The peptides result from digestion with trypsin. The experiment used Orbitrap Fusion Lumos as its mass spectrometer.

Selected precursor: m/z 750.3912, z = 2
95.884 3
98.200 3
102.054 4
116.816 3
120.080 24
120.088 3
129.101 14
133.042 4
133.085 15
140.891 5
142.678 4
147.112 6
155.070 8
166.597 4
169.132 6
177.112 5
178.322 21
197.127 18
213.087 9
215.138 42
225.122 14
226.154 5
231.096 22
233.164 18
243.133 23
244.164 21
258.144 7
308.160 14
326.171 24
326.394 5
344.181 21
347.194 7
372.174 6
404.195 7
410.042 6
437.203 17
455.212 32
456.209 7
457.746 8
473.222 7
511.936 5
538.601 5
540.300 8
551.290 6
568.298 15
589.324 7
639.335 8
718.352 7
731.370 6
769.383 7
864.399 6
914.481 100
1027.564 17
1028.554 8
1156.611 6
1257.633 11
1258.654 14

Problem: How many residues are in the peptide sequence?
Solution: 13 amino acid residues.

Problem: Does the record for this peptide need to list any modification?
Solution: No, there is none to report.

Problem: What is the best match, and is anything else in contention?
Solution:
- ELTELPVEELAEK | very high

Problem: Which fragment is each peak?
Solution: a1 102.054; y1-H2O 129.101; y1 147.112; internal-PV-CO 169.132; internal-PV 197.127; internal-TE-H2O 213.087; a2 215.138; b2-H2O 225.122; internal-TE 231.096; b2 243.133; y2-H2O 258.144; b3-H2O 326.171; b3 344.181; y3 347.194; internal-EEL 372.174; b4-H2O 455.212; y8++ 457.746; b4 473.222; b5-H2O 568.298; y5 589.324; internal-PVEELA 639.335; y6 718.352; y8 914.481; y9 1027.564; y10 1156.611; y11 1257.633

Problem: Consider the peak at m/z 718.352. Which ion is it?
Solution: You are looking at y6 at m/z 718.352, which corresponds to the last 6 residues (EELAEK), charge 1+.